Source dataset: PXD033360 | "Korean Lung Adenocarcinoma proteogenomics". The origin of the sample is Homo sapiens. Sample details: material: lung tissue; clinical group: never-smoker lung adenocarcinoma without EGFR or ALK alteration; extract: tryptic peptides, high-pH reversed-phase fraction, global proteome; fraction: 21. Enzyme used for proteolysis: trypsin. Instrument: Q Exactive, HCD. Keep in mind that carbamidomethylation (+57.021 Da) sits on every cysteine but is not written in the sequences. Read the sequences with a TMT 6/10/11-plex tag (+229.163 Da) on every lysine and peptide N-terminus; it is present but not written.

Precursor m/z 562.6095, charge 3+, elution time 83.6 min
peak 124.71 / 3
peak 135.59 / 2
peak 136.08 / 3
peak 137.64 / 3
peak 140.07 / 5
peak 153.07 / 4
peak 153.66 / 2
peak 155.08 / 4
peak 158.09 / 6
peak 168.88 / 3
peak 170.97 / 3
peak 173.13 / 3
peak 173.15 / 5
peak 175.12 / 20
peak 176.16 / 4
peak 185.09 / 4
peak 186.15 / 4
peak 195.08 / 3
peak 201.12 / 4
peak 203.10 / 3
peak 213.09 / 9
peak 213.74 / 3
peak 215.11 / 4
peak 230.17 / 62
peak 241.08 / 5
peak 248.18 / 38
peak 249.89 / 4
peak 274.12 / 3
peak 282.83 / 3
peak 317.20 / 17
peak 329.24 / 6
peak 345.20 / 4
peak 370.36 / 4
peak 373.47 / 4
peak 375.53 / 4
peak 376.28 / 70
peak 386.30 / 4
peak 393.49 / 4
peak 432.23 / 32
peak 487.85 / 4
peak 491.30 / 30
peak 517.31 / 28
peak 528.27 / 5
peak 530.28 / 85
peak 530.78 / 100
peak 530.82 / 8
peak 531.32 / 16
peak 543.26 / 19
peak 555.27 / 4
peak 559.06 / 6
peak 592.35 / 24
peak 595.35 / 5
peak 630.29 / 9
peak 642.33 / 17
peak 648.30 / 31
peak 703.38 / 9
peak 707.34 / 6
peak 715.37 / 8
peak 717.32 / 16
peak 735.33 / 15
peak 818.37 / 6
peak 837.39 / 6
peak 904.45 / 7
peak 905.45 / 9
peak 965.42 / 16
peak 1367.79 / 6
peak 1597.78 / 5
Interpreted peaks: {"y1": 376.28, "y2": 491.30, "y3": 592.35, "b1": 317.20, "b2": 432.23, "b4": 648.30, "b5": 735.33, "b7": 965.42, "y4-H2O": 703.38, "b3-H2O": 543.26, "b4-H2O": 630.29, "b5-H2O": 717.32, "b6-H2O": 818.37, "a5": 707.34, "intact tag": 230.17}
Sequence: SDESSTEETDK (0.99)
Modifications: only the fixed ones | Chemical formula: C62[13C]8H114N14[15N]2O31 | Calculated monoisotopic mass: 1684.8045 Da | Share of listed intensity explained: 42% | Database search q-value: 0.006 | Neutral mass: 1684.807 Da | Order not shown by the fragments: E3-S4, T6-E7